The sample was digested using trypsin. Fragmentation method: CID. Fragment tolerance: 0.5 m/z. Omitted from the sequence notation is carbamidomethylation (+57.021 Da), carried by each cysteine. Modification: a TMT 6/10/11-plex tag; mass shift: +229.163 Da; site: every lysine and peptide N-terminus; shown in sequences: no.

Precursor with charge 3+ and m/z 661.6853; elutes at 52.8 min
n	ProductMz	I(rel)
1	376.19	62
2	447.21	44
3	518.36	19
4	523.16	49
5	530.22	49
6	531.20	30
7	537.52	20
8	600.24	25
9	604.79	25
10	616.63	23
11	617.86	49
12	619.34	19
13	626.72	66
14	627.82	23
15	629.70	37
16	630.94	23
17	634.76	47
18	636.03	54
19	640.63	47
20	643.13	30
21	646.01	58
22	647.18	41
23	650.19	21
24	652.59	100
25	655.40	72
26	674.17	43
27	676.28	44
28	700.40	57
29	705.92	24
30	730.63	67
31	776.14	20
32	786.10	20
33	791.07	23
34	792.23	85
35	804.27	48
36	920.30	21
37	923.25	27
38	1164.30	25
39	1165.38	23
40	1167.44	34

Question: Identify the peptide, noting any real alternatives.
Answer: YAEHQTDCLIFK
ID confidence: almost certain, 99%

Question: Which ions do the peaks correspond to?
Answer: 376.19 = y1; 523.16 = y2; 636.03 = y3; 537.52 = b7 2+; 617.86 = b8 2+; 674.17 = b9 2+; 730.63 = b10 2+; 804.27 = b11 2+; 619.34 = y3-NH3

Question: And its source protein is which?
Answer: Mitotic spindle assembly checkpoint protein MAD1 (Mad1l1, Q9WTX8), residues 654 to 665.